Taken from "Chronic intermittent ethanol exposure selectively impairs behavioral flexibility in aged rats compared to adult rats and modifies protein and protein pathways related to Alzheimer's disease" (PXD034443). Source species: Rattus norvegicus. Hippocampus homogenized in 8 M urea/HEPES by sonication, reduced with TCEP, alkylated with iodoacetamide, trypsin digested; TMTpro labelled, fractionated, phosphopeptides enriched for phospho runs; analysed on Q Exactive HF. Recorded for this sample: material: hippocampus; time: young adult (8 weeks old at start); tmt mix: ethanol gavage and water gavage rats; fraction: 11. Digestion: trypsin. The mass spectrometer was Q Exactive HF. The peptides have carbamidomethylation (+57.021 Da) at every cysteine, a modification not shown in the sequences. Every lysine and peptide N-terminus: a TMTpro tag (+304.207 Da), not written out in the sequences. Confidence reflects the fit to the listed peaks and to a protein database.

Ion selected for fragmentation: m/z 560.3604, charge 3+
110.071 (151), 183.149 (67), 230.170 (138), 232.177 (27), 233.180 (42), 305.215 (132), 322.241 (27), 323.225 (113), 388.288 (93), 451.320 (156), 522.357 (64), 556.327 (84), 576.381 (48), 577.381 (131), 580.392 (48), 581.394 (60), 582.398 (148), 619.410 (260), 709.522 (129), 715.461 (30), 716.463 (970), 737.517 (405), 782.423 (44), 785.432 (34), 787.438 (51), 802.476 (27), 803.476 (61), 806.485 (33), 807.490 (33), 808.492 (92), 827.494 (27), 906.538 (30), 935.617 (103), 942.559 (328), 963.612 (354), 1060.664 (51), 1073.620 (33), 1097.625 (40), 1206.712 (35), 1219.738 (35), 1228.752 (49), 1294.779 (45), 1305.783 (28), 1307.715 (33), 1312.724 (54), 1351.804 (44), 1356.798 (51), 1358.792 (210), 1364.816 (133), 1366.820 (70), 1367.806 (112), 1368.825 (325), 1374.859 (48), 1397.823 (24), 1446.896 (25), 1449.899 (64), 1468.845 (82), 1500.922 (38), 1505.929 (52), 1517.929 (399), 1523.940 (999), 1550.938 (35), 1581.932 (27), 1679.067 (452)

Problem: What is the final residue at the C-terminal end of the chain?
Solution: Lysine, i.e. K.

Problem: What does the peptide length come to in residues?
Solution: Residues: 7.

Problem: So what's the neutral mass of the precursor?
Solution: It is 1678.059 Da, since (m/z − 1.00728) × 3 gives that value.

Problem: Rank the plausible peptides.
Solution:
1. KPEPPAK, probability 0.99

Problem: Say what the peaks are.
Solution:
* 451.320 = y1
* 522.357 = y2
* 619.410 = y3
* 716.463 = y4
* 942.559 = y6
* 737.517 = b1
* 963.612 = b3
* 1060.664 = b4
* 1228.752 = b6
* 827.494 = y5-H2O
* 709.522 = a1
* 935.617 = a3
* 1679.067 = precursor
* 305.215 = intact tag

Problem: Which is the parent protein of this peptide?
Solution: MORC family CW-type zinc finger 2 (Morc2, A0A0G2JWF7), residues 721 to 727 (shared; other genes: 1).

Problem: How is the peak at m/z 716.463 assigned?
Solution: The m/z 716.463 peak is y4, meaning the last 4 residues (PPAK), charge 1+.

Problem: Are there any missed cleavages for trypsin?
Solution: There are none.